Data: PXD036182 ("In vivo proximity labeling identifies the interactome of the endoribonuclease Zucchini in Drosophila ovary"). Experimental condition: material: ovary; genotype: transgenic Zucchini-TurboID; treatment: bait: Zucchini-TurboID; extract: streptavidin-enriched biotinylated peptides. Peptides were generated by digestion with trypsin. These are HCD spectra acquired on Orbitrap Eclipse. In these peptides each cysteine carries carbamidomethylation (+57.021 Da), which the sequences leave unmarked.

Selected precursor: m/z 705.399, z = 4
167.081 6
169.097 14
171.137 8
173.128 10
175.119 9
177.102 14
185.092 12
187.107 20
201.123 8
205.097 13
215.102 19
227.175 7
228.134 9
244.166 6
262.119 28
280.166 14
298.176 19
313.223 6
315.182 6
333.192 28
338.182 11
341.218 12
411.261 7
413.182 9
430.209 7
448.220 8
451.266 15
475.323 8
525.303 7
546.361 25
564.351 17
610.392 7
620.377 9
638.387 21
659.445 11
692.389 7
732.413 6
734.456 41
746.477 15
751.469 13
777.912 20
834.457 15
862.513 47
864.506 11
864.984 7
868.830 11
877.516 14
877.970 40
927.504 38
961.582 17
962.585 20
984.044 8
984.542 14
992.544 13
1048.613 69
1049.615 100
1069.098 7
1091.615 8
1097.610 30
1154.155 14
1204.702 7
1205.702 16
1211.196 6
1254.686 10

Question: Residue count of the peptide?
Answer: 27 residues.

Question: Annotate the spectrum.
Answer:
187.107: a2
215.102: b2
228.134: internal IGG
280.166: internal PSI-H2O
298.176: internal PSI
341.218: internal IIGG
411.261: internal PSII
475.323: y4
525.303: internal PSIIGG
546.361: y5
659.445: y6
746.477: y7
777.912: y14^2+
834.457: y15^2+
868.830: y25^3+
877.516: y8
877.970: y16^2+
927.504: y17^2+
984.044: y18^2+
984.542: y18^2+ M+1
992.544: y9
1069.098: y20^2+
1091.615: y10
1097.610: y21^2+
1154.155: y22^2+
1254.686: y11

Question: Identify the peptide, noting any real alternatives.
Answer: VDPSIIGGLIVSIGDKYVDMSIATKVK
Probability: 99%
Other possibilities: none in contention
Probably mixed in: GFGVSVQGIIIYR (2+), giving y1 175.119, b2 205.097, b3 262.119, y2 338.182, b5 448.220, y3 451.266, y4 564.351, y6 734.456, y7 862.513, y8 961.582, y9 1048.613, y11 1204.702